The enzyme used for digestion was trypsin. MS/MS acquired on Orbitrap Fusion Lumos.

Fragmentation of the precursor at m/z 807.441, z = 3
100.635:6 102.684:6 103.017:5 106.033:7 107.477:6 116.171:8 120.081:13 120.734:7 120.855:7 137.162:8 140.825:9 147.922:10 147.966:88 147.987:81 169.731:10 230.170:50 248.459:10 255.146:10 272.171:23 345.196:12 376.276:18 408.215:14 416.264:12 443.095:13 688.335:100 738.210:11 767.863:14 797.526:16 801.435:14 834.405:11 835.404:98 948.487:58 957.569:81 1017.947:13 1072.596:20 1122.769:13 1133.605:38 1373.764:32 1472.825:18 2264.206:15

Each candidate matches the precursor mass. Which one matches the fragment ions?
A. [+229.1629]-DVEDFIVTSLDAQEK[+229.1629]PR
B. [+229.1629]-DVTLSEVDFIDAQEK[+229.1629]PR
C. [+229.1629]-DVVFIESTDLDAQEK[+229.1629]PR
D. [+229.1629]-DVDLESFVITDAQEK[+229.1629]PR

A fits best. b and y ions with a match: 9 for A, 4 for B, 4 for C and 4 for D.

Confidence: 0.99
Assigned peaks: 120.081 F immonium; 230.170 whole tag; 255.146 y(2)-NH3; 272.171 y(2); 345.196 b(1); 688.335 b(4); 801.435 precursor-H2O³⁺; 835.404 b(5); 948.487 b(6); 957.569 y(6); 1072.596 y(7); 1373.764 y(10); 1472.825 y(11)